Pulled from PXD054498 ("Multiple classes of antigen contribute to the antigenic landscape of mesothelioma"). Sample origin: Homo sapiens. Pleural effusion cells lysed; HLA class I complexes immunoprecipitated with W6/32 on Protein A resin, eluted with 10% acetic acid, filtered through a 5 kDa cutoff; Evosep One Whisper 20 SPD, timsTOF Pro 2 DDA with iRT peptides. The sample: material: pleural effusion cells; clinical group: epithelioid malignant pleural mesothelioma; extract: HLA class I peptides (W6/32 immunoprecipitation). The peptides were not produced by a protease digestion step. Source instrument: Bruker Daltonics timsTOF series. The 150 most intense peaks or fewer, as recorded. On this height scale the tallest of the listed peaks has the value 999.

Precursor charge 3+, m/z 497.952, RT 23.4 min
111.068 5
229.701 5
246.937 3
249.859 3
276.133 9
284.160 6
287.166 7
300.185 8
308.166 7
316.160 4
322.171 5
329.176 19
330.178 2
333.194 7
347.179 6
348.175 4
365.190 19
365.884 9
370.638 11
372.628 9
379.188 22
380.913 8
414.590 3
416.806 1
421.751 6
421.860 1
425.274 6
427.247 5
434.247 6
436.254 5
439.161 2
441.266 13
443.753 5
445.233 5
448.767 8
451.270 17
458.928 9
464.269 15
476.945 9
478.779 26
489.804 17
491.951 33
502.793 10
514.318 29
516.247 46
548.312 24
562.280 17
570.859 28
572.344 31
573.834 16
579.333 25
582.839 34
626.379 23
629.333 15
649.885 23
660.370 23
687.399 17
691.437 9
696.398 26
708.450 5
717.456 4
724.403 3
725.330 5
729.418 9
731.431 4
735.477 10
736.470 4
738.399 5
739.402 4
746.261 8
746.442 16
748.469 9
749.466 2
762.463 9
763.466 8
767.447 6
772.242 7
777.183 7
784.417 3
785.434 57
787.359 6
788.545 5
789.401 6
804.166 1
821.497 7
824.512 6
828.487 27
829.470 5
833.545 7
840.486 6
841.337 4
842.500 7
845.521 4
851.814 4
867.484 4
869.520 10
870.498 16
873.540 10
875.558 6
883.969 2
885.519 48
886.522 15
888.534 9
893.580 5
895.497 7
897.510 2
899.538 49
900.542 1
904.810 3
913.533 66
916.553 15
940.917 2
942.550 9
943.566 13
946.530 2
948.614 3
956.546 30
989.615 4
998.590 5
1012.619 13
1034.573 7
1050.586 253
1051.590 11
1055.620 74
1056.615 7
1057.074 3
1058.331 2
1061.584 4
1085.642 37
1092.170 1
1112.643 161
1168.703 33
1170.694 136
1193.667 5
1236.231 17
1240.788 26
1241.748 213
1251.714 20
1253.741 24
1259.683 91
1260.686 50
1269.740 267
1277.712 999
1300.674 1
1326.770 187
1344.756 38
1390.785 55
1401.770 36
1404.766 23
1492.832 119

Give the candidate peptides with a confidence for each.
TINIHKRIHGVGF 0.99

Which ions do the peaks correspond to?
int(IHG) at 308.166, y3 at 322.171, b3 at 329.176, b3 M+1 at 330.178, int(NIH) at 365.190, y4 at 379.188, y8-NH3^2+ at 448.767, y12^3+ at 464.269, precursor-H2O^3+ at 491.951, y5 at 516.247, b9-H2O^2+ at 548.312, b5-NH3 at 562.280, y10-NH3^2+ at 573.834, b5 at 579.333, b11-H2O^2+ at 626.379, y6 at 629.333, y12-NH3^2+ at 687.399, y7 at 785.434, b7-H2O at 845.521, y8 at 913.533, y9 at 1050.586, y9 M+1 at 1051.590, b10 at 1170.694, a11 at 1241.748, b11-H2O at 1251.714, b11 at 1269.740, y11 at 1277.712, b12 at 1326.770, y12 at 1390.785